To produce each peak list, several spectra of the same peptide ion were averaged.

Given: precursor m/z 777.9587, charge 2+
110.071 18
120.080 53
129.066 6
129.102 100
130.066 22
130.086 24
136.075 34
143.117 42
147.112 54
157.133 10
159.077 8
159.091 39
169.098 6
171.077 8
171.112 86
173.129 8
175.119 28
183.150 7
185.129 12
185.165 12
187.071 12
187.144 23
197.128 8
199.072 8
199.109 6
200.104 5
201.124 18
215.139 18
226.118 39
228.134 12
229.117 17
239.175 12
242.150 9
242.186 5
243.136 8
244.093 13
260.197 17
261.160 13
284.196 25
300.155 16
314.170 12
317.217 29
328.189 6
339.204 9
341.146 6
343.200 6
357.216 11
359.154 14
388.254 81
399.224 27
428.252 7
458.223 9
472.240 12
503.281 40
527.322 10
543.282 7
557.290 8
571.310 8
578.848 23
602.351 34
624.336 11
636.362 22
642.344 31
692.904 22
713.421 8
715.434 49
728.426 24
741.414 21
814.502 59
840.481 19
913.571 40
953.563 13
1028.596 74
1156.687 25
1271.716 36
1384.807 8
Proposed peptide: VAIDKDVVLVDAGLK
Confidence: near certain, 99%
Close rivals: none
Modifications: none
Theoretical neutral mass: 1553.9029 Da
Share of listed intensity explained: 75%
Peak identities:
147.112 y(1) +K
260.197 y(2) +L
317.217 y(3) +G
388.254 y(4) +A
503.281 y(5) +D
602.351 y(6) +V
715.434 y(7) +L
814.502 y(8) +V
913.571 y(9) +V
1028.596 y(10) +D
1156.687 y(11) +K
578.848 y(11)++
1271.716 y(12) +D
636.362 y(12)++
1384.807 y(13) +I
692.904 y(13)++
728.426 y(14)++ +A
171.112 b(2) +VA
284.196 b(3) +I
399.224 b(4) +D
527.322 b(5) +K
642.344 b(6) +D
741.414 b(7) +V
840.481 b(8) +V
953.563 b(9) +L
129.102 y(1)-H2O
130.086 y(1)-NH3
242.186 y(2)-H2O
624.336 b(6)-H2O
143.117 a(2)
713.421 a(7)
129.066 internal AG
157.133 internal AI-CO
159.077 internal DA-CO
185.129 internal AI
187.071 internal DA
201.124 internal ID-CO
229.117 internal ID
242.150 internal AGL
244.093 internal DAG
300.155 internal AID
314.170 internal DVV
328.189 internal LVD
343.200 internal KDV
357.216 internal IDK
359.154 internal DKD
428.252 internal AIDK
458.223 internal DKDV
472.240 internal IDKD

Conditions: The specimen is from Escherichia coli. Fragmentation: HCD.